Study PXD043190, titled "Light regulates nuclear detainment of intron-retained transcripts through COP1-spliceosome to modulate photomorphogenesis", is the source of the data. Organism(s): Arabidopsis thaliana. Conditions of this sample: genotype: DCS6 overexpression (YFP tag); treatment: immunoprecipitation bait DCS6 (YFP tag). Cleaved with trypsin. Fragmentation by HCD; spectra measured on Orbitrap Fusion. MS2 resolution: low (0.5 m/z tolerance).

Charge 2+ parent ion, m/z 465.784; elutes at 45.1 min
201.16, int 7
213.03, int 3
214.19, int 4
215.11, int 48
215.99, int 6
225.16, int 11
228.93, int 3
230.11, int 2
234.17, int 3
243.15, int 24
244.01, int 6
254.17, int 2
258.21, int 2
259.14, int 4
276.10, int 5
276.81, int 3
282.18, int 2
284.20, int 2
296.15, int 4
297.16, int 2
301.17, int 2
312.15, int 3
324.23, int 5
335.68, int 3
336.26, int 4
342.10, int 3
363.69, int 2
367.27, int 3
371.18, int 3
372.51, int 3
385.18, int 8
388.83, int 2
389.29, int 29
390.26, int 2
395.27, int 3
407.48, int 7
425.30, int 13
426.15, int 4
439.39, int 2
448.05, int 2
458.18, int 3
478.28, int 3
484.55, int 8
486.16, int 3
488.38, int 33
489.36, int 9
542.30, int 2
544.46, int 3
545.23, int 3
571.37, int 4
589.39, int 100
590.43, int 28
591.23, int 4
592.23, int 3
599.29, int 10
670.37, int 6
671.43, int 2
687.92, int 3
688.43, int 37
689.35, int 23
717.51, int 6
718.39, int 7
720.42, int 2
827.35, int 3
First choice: ELVTVITR (0.99)
Modifications: none
Chemical formula: C41H75N11O13
Explained intensity: 65%
Bonds covered: 5 of 7
Precursor neutral mass: 929.553 Da
Specificity: one end was not made by the enzyme
Order not shown by the fragments: E1-L2, T7-R8
Interpreted peaks:
276.10	y2
389.29	y3
488.38	y4
589.39	y5
688.43	y6
243.15	b2
542.30	b5
258.21	y2-H2O
259.14	y2-NH3
571.37	y5-H2O
225.16	b2-H2O
324.23	b3-H2O
425.30	b4-H2O
215.11	a2
390.26	y3 13C
426.15	b4-H2O 13C
489.36	y4 13C
590.43	y5 13C